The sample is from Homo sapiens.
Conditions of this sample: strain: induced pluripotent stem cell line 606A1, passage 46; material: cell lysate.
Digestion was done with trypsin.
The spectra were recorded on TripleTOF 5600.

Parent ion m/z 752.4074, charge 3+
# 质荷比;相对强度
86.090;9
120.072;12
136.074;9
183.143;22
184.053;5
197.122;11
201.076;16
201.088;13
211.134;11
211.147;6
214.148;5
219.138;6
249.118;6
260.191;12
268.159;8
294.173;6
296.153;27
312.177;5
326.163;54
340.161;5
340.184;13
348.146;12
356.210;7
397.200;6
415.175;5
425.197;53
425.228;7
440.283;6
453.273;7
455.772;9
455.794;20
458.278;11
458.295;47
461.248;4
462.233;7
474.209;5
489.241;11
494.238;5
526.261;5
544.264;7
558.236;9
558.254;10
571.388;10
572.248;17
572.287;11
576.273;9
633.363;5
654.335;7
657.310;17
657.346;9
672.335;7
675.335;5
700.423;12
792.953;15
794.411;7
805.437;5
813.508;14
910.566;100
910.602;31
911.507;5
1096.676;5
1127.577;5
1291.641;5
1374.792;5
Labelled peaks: 458.295 = y4; 571.388 = y5; 700.423 = y6; 813.508 = y7; 910.566 = y8; 1096.676 = y10; 792.953 = y14^2+; 425.197 = b4; 440.283 = y4-H2O; 453.273 = int PIEI; 675.335 = int PLDYSV; 136.074 = immonium Y
Top candidate: (-17.03)-QLAEFVPLDYSVPIEIPTIK
Estimated confidence: good, 90%
Other contenders: none found
Mods: cyclisation to pyroglutamate on the N-terminus; Calculated monoisotopic mass: 2254.2137 Da; Precursor mass error: -5.9 ppm; Matched intensity: 34%; Backbone bonds with an ion: 8 of 19; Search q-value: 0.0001; Source protein: Large ribosomal subunit protein mL65 (MRPS30, Q9NP92); Observed mass: 2254.200 Da; Order not fixed by the main ion series: Q1-E4, F5-V6, P7-Y10, S11-V12, P17-K20